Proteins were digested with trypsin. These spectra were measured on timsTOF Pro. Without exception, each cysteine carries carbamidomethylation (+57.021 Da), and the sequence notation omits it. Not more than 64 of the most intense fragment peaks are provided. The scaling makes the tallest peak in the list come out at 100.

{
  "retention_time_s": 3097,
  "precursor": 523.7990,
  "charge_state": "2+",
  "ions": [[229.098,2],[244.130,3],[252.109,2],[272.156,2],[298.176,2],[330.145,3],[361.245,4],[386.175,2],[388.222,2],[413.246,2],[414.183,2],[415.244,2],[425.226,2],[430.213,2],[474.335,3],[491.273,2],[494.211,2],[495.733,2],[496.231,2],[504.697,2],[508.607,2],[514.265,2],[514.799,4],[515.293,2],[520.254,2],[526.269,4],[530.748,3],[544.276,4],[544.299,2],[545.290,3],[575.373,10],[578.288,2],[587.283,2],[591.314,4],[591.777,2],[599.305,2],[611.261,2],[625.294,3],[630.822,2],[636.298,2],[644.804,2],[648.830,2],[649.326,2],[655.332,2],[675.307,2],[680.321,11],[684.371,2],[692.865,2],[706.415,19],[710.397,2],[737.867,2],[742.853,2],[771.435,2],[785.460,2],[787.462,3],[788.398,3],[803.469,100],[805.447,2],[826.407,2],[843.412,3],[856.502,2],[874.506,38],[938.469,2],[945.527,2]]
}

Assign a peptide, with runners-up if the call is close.
TAAPMTITLK, high

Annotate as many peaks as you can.
244.130	b3
330.145	internal PMT
361.245	y3
474.335	y4
514.799	prec-H2O^2
515.293	prec-NH3^2
544.276	internal PMTIT
575.373	y5
706.415	y6
785.460	y7-H2O
803.469	y7
856.502	y8-H2O
874.506	y8

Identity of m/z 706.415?
m/z 706.415 represents y6, namely the last 6 residues (MTITLK), charge 1+.

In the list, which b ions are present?
b3.